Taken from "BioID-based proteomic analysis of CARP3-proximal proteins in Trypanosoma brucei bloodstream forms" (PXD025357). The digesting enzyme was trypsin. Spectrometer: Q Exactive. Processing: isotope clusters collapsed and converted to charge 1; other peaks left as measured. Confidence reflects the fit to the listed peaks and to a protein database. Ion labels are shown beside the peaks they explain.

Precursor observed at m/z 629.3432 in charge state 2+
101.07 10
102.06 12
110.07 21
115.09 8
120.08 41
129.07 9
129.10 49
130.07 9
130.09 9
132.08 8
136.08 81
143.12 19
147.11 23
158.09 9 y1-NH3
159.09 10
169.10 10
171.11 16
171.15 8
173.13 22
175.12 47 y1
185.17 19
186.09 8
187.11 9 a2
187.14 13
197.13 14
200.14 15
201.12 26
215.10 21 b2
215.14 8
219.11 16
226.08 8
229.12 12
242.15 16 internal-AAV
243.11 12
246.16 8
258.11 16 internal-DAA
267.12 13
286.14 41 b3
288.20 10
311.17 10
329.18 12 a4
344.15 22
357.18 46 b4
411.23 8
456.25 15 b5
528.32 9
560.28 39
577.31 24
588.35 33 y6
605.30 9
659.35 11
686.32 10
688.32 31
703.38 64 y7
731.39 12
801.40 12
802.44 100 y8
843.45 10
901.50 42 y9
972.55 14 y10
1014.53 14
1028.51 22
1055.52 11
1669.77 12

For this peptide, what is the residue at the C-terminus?
Arginine, R.

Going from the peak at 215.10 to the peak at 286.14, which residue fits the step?
gap=71.04; residue=alanine (A); residue mass=71.04

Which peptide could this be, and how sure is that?
VDAAVVN(+0.98)GSVLGR [98%]

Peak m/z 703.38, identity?
The peak at m/z 703.38 is assigned to y7, which represents the last 7 residues (NGSVLGR), charge 1+.

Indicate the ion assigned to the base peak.
What appears at m/z 802.44 is y8, namely the last 8 residues (VNGSVLGR), charge 1+.

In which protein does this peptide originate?
Oxidoreductase, putative (Tb07.30D13.370, Q57TX8), residues 47 to 59.

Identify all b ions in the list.
b2, b3, b4 and b5.